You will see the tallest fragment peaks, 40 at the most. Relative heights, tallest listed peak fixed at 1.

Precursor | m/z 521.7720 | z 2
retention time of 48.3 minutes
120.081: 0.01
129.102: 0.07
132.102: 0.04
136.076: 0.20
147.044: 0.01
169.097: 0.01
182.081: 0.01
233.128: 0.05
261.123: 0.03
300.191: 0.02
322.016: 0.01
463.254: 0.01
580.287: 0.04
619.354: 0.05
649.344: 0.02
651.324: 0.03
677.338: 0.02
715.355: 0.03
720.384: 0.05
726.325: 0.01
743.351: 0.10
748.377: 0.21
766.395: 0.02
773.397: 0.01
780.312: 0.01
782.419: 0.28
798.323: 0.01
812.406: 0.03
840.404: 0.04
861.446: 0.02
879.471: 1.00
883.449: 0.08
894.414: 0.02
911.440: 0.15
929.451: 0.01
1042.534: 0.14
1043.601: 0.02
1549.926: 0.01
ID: YPYRYPAL (prob. 99%)
Precursor mass error: +1.0 ppm
Bond coverage: 7 of 7
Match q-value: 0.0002
Protein: Alpha-adducin (ADD1, P35611)
Position in protein: 393-400
Protein's organism: Homo sapiens
Assignments: 132.10 [y1], 136.08 [immonium Y], 169.10 [PA internal], 233.13 [a2], 261.12 [b2], 300.19 [y3], 463.25 [y4], 580.29 [b4], 619.35 [y5], 677.34 [PYRYP internal], 715.36 [a5], 726.33 [b5-NH3], 743.35 [b5], 748.38 [PYRYPA internal], 782.42 [y6], 812.41 [a6], 840.40 [b6], 879.47 [y7], 883.45 [a7], 894.41 [b7-NH3], 911.44 [b7], 1042.53 [precursor]

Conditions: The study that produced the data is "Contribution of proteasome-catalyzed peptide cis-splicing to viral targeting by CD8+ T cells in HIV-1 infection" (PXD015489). The biological material was derived from Homo sapiens. Sample details: strain: C8166; material: T cell line cells; treatment: uninfected; extract: HLA class I-bound peptides (W6/32 immunoprecipitation). Was there a digestion step? No, the peptides were measured without protease treatment. Measured on Orbitrap Fusion Lumos.